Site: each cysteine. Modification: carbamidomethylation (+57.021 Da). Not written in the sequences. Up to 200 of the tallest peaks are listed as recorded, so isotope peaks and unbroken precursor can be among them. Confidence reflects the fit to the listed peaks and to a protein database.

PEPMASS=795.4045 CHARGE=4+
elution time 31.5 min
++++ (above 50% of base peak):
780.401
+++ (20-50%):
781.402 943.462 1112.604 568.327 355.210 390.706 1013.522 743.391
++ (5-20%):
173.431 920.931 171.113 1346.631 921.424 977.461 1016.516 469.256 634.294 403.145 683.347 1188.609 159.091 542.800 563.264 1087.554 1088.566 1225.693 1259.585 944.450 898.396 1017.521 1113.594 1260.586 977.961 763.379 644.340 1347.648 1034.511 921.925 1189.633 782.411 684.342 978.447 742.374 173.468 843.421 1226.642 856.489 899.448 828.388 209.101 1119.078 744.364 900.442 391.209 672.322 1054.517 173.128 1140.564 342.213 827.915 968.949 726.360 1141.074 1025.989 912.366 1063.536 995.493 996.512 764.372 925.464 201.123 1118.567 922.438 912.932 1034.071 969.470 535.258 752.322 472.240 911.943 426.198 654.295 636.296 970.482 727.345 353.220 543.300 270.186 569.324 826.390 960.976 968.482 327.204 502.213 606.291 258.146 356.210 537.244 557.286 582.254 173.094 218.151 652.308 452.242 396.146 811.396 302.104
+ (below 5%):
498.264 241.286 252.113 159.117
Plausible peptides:
- LGVTADDVKNVIIWGNHSSTQYPDVNHAK (99%)
Modifications: none | Mass error: +1.4 ppm | Intensity explained: 55% | From protein: Malate dehydrogenase, cytoplasmic (Mdh1, P14152) | Neutral mass: 3177.589 Da
Marked peaks:
- imm W, 159.091
- b2+, 171.113
- int(TA), 173.094
- y2-NH3+, 201.123
- y2+, 218.151
- int(GVT), 258.146
- b3+, 270.186
- int(NVI), 327.204
- int(VKN), 342.213
- b4-H2O+, 353.220
- y3+, 355.210
- y3+ 13C, 356.210
- y7++, 390.706
- y7++ 13C, 391.209
- int(TADD), 403.145
- int(PDVN), 426.198
- y4+, 469.256
- y8++, 472.240
- b10-H2O++, 498.264
- b6+, 557.286
- y5+, 568.327
- int(PDVNHA), 634.294
- b7+, 672.322
- y6+, 683.347
- y7-NH3+, 763.379
- y7+, 780.401
- y7+ 13C, 781.402
- y7+ 13C2, 782.411
- y16++, 920.931
- y16++ 13C, 921.424
- y16++ 13C2, 921.925
- y8-H2O+, 925.464
- y8+, 943.462
- y17-NH3++, 968.949
- y17++, 977.461
- y17++ 13C, 977.961
- b19-NH3++, 995.493
- b10-NH3+, 996.512
- b10+, 1013.522
- y9-NH3+, 1054.517
- b11+, 1112.604
- b21++, 1118.567
- b21++ 13C, 1119.078
- y20++, 1140.564
- y20++ 13C, 1141.074
- b12+, 1225.693
- y11+, 1259.585
- y11+ 13C, 1260.586
- y12+, 1346.631

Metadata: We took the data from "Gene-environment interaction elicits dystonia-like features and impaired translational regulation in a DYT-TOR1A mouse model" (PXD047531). The biological material was derived from Mus musculus. Recorded for this sample: material: cerebral cortex; treatment: naive (no nerve injury); fraction: 5. Digest: trypsin. Spectra were acquired by HCD fragmentation; the instrument was Orbitrap Fusion.